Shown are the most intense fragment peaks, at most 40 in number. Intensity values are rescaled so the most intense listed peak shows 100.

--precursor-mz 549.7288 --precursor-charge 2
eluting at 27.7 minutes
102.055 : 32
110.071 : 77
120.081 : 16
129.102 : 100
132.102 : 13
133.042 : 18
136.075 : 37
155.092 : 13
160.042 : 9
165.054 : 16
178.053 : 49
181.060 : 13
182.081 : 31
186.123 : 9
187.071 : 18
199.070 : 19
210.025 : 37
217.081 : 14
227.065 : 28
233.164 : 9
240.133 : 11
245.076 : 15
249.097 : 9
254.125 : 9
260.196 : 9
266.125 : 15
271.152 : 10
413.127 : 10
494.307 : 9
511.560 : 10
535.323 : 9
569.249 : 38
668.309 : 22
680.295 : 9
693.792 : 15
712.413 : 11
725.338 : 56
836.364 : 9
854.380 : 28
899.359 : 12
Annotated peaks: 102.055 -> a1, 133.042 -> C(cam) immonium, 136.075 -> Y immonium, 182.081 -> y1, 217.081 -> a2, 227.065 -> b2-H2O, 245.076 -> b2, 413.127 -> b4-H2O, 569.249 -> y4, 725.338 -> y6, 836.364 -> y7-H2O, 854.380 -> y7, 899.359 -> b8-H2O
Likeliest peptide: EDEGVRAC(cam)Y
Estimated confidence: 99%
Modifications: carbamidomethylation on C8
Monoisotopic mass: 1097.4448 Da
Bond coverage: 4 of 8
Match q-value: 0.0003
Observed mass: 1097.443 Da
Residues the ladder does not order: E1-D2, G4-V5, R6-C8

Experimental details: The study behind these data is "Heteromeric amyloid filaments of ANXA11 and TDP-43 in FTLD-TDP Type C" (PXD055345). Species: Homo sapiens. Proteins were cut into peptides with chymotrypsin. Fragment spectra were generated by HCD and measured on Q Exactive Plus.